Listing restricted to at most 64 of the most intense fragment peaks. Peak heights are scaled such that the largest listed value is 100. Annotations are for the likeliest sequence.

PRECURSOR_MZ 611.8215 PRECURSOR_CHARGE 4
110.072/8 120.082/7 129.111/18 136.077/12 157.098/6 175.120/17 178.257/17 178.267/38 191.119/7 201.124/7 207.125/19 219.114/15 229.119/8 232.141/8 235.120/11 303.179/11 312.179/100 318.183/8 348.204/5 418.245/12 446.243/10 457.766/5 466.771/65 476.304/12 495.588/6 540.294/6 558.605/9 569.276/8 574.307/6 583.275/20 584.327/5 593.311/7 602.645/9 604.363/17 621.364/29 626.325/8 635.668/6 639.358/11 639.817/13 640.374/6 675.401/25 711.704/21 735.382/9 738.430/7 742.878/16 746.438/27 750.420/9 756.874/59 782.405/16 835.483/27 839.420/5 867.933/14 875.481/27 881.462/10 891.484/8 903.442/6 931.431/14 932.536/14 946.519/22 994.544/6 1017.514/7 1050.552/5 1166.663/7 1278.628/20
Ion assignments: {"y1 +R": 175.120, "y2 +H": 312.179, "y4 +LD": 540.294, "y5 +V": 639.358, "y6 +V": 738.430, "y7 +P": 835.483, "y7++": 418.245, "y8 +P": 932.536, "y8++": 466.771, "y11++ +LPH": 640.374, "y20+++": 782.405, "b2 +VG": 157.098, "b8": 931.431, "b10++ +PH": 583.275, "b11 +L": 1278.628, "b11++": 639.817, "b13++ +PH": 756.874, "b16+++ +PPV": 602.645, "b17+++ +V": 635.668, "b19+++ +LD": 711.704, "y8-H2O++": 457.766, "a8": 903.442, "internal LD-CO": 201.124, "internal PH-CO": 207.125, "internal LD": 229.119, "internal PH": 235.120, "internal PHL": 348.204, "internal PPVVLD": 621.364, "imm. H": 110.072, "imm. Y": 136.077}
Assignment: VGPDRENYPHLPHPPVVLDHR
Estimated probability: 99%
Molecular formula: C110H166N34O30; Theoretical neutral mass: 2443.2509 Da; Bond coverage: 12 of 20; Species: Rhizobium etli

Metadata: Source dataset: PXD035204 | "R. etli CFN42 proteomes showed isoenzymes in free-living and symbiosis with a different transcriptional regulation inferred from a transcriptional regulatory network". Biological source: Rhizobium etli CFN 42. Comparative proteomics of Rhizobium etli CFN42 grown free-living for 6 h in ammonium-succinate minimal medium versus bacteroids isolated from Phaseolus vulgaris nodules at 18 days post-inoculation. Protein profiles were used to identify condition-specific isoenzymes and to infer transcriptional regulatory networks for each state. Recorded for this sample: strain: CFN42; material: bacteroids from root nodules; setting: symbiosis with Phaseolus vulgaris; time: 18 days post-inoculation. The sample was digested using trypsin. Setup: LTQ, HCD.